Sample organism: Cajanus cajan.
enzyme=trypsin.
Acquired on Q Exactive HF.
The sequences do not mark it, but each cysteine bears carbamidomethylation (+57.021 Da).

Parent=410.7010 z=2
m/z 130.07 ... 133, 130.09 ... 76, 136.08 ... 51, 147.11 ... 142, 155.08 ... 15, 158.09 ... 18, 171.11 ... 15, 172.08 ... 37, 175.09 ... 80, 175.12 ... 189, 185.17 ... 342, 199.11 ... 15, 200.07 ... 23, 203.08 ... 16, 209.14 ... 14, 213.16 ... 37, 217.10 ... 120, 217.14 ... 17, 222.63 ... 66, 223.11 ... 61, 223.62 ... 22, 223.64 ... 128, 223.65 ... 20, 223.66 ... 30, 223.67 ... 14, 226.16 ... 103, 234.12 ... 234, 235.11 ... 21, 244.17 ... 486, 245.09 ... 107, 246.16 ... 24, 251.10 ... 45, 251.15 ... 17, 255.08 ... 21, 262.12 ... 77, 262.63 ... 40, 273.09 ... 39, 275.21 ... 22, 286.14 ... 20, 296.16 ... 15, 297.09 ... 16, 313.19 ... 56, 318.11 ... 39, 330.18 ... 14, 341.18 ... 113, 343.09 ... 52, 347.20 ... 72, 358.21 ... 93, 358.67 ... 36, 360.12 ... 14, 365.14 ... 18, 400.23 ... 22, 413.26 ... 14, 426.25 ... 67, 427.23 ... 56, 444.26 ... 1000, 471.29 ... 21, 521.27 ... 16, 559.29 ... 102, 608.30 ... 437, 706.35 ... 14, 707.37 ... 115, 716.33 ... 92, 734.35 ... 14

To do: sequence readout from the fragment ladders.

Neutral precursor mass: 819.387 Da, from m/z 410.7010 at charge 2+.

y ladder from the C-terminus, baseline water + proton = 19.018:
y1 175.12: +156.10 = R
y2 246.16: +71.04 = A
y3 347.20: +101.04 = T
y4 444.26: +97.06 = P
y5 559.29: +115.03 = D
y6 706.35: +147.06 = F
Final y -> MH+: 114.04 = N

The match is the peptide NFDPTAR. Its calculated mass is 819.388 Da.

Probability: 99%
Marked peaks: 444.26 -> y4, 234.12 -> a2, 175.12 -> y1, 245.09 -> b2-NH3, 559.29 -> y5, 262.12 -> b2, 347.20 -> y3, 426.25 -> y4-H2O, 222.63 -> y4++, 427.23 -> y4-NH3, 246.16 -> y2, 158.09 -> y1-NH3, 330.18 -> y3-NH3, 360.12 -> b3-NH3, 706.35 -> y6
Further peaks fit a co-eluting peptide: LVSYNPK, charge 2, m/z 410.73; its peaks: 147.11 -> y1, 213.16 -> b2, 244.17 -> y2, 358.21 -> y3, 521.27 -> y4, 608.30 -> y5, 707.37 -> y6